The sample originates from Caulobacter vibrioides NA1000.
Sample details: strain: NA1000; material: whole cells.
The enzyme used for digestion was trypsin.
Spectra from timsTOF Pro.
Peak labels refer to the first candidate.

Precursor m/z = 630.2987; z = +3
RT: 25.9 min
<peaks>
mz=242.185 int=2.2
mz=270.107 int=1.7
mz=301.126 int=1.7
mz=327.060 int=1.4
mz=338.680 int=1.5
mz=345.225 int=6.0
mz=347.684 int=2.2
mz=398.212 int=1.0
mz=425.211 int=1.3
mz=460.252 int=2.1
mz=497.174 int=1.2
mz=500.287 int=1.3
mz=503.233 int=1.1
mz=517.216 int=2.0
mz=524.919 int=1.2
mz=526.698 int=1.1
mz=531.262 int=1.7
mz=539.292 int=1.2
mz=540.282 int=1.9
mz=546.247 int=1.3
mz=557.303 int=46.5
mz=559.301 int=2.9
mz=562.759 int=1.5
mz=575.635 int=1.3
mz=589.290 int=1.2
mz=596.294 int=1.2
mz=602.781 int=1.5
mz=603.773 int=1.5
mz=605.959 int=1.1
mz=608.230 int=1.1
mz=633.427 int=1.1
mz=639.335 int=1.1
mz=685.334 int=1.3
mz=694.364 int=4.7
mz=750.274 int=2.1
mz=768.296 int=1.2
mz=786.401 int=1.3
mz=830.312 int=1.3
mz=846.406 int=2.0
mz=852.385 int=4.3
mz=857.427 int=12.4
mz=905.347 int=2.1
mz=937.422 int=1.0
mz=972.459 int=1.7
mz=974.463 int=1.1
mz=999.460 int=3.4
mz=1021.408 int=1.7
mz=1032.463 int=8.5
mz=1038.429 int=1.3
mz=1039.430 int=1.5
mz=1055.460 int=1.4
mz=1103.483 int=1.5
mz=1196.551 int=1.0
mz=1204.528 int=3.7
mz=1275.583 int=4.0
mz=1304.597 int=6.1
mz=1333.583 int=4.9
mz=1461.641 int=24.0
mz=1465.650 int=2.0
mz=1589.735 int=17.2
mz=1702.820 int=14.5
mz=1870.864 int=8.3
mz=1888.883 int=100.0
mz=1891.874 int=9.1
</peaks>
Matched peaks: 345.225 y3, 460.252 y4, 557.303 y5, 694.364 y6, 347.684 y6++, 857.427 y7, 972.459 y8, 1103.483 y9, 1204.528 y10, 602.781 y10++, 1275.583 y11, 1461.641 y13, 1589.735 y14, 1702.820 y15, 786.401 b8, 1032.463 b10, 539.292 y5-H2O, 540.282 y5-NH3, 338.680 y6-H2O++, 596.294 b6-H2O, 1888.883 precursor, 242.185 int(LK), 270.107 int(PDG)
ID: GELKGEATMDYHPDGLR [0.99]
Mods: none | Precursor error: -2.2 ppm | Bonds covered: 12 of 16 | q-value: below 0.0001 | Protein match: histidine kinase (CCNA_03272, A0A0H3CB79) | Species: Caulobacter vibrioides | Observed mass: 1887.874 Da | Residues whose order the peaks leave open: G1-E2, G5-E6, G15-R17